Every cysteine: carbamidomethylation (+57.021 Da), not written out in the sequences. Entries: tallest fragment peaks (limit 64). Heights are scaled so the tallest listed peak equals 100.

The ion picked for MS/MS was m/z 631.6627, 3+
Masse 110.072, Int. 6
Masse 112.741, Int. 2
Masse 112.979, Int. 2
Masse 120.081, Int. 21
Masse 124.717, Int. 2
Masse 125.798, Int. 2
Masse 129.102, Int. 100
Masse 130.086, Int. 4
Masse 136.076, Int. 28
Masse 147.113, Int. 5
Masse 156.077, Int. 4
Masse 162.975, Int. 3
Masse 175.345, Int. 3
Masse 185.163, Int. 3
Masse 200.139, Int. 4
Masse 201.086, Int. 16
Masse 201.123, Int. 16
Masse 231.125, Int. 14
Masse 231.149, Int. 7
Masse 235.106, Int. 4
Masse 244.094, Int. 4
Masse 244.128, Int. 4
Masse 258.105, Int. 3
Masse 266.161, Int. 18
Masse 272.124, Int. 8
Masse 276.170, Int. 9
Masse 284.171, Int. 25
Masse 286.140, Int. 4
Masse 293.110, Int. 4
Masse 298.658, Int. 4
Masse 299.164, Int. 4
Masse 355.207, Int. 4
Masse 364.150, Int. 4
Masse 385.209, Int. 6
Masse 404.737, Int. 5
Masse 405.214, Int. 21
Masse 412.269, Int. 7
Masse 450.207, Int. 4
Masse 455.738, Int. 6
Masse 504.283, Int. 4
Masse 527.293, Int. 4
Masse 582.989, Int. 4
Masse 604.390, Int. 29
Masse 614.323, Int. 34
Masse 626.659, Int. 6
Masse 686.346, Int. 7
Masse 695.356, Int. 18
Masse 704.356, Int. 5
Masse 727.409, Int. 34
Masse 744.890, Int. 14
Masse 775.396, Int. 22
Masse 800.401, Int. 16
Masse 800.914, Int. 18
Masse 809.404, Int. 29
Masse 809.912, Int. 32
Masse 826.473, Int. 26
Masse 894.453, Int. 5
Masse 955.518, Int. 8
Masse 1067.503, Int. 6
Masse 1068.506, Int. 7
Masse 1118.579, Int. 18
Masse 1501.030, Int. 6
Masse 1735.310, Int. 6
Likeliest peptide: FKEVAEAYEVLSDKHK
Match confidence: 99%
PTMs: none
Molecular formula: C86H133N21O27
Monoisotopic mass: 1891.9680 Da
Precursor mass error: -0.9 ppm
Intensity explained: 80%
Protein match: DnaJ homolog subfamily B member 2 (DNAJB2, P25686)
Protein positions: 46-61
Peak assignments:
110.072: H immonium
120.081: F immonium
129.102: y1-H2O
130.086: y1-NH3
136.076: Y immonium
147.113: y1
201.086: internal-AE
201.123: internal-LS
235.106: internal-AY
244.128: b4-NH3^2
266.161: y2-H2O
272.124: internal-AEA
276.170: b2
284.171: y2
293.110: internal-YE
298.658: y5-H2O^2
355.207: y6-H2O^2
364.150: internal-EAY
404.737: y7-H2O^2
405.214: b3
412.269: y3
504.283: b4
527.293: y4
614.323: y5
686.346: b6-H2O
695.356: y12^2
704.356: b6
727.409: y6
744.890: y13^2
775.396: b7
800.401: y14-H2O^2
809.404: y14^2
809.912: y14^2 iso1
826.473: y7
955.518: y8
1067.503: b9
1068.506: b9 iso1
1118.579: y9

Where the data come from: This one is from Homo sapiens. The digestion used trypsin. Peptide fragmentation: HCD.